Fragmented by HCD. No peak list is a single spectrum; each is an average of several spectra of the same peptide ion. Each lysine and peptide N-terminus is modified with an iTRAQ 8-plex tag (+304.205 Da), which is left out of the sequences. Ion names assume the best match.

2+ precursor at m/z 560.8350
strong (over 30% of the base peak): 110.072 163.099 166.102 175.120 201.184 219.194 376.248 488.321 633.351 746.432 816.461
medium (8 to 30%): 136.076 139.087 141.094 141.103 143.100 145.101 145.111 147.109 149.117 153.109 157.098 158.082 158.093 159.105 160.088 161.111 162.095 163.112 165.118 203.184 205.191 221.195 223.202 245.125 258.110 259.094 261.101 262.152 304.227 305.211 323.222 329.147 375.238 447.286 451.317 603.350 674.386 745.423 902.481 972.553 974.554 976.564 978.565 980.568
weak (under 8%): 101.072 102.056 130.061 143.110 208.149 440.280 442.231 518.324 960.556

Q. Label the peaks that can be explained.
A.
175.120 → y1
262.152 → y2
375.238 → y3
488.321 → y4
603.350 → y5
674.386 → y6
745.423 → y7
376.248 → b1
447.286 → b2
518.324 → b3
633.351 → b4
746.432 → b5
158.093 → y1-NH3
245.125 → y2-NH3
258.110 → int. AAD
305.211 → intact tag

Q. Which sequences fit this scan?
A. AAADLISR
Posterior probability: 99%